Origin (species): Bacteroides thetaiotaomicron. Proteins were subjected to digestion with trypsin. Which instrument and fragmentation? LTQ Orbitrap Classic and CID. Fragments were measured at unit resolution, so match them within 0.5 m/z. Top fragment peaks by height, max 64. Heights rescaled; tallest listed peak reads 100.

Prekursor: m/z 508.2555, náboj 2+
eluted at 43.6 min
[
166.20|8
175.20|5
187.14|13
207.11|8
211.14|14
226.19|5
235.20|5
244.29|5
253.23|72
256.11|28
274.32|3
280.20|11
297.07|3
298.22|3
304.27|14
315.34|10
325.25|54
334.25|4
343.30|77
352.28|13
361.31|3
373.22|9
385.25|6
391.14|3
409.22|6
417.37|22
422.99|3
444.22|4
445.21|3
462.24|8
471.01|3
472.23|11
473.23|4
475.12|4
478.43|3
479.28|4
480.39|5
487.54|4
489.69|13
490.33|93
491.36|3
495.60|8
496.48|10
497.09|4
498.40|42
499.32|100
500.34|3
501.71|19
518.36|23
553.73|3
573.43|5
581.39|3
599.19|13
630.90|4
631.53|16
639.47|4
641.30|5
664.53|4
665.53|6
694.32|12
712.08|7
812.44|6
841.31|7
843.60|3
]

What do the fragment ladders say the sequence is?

Precursor m/z 508.2555, charge 2+, neutral mass 1014.496 Da.

y ladder, read from the C-terminal end, beginning with water plus a proton (19.018):
y1 175.20: +156.18 = R
y2 304.27: +129.07 = E
y3 417.37: +113.10 = L/I
y4 518.36: +100.99 = T
y5 631.53: +113.17 = L/I
Delta (MH+ - last y): 383.97 = a stretch that the mass alone does not identify

b ions: N-terminus first, starting mass one proton (1.007):
b? 256.11: +255.10 = possibly R + V
b? 385.25: +129.14 = E
b? 498.40: +113.15 = L/I
b? 599.19: +100.79 = T
(MH+ - H2O) less the final b ion: 398.30 = a stretch that the mass alone does not identify

Result: [255.10 Da]ELTLER, incomplete where a mass is shown. I and L are not distinguished.

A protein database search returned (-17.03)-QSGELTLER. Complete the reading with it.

(-17.03)-QSG weighs 255.086, for the gap of 255.10.
Calculated mass 1014.498 Da; observed 1014.496 Da.

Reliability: firm, 99%
Fragment assignments: 175.20 -> y1, 304.27 -> y2, 417.37 -> y3, 518.36 -> y4, 631.53 -> y5, 256.11 -> b3, 385.25 -> b4, 498.40 -> b5, 599.19 -> b6, 480.39 -> b5-H2O, 581.39 -> b6-H2O, 694.32 -> b7-H2O, 499.32 -> precursor-H2O++